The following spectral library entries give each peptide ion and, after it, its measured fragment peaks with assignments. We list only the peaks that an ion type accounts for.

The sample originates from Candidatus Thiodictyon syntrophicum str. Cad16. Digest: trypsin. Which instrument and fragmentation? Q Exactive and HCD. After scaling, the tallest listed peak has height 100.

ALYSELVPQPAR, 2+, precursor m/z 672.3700
136.0756/33 = imm(Y);157.1335/16 = a2;175.1185/6 = y1;185.1282/7 = b2;217.0815/2 = SE internal
223.1080/4 = YS-CO internal;233.0921/3 = YS-H2O internal;251.1023/5 = YS internal;326.1819/4 = y3-NH3;343.2085/6 = y3
348.1903/3 = b3;551.2946/4 = y5-NH3;568.3202/100 = y5;571.3026/3 = y10-H2O++;667.3896/29 = y6
780.4726/30 = y7;909.5134/13 = y8;996.5453/33 = y9;1159.6152/7 = y10
Match confidence: 0.99

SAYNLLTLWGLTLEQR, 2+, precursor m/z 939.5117
136.0757/11 = imm(Y);159.0913/8 = imm(W);175.1188/18 = y1;278.1122/15 = YN internal;303.1765/20 = y2
419.1565/10 = b4-NH3;646.3497/18 = y5;816.4545/87 = y7;1002.5373/100 = y8;1115.6173/42 = y9
1216.6694/91 = y10;1329.7485/38 = y11
Match confidence: 0.99

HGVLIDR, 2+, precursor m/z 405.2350
158.0922/14 = y1-NH3;167.0922/9 = a2;175.1188/88 = y1;195.0875/44 = b2;270.1801/7 = GVL internal
276.1451/11 = b3-H2O;294.1555/11 = b3;407.2404/9 = b4;516.3133/28 = y4;615.3818/36 = y5
672.4036/100 = y6
Match confidence: 0.98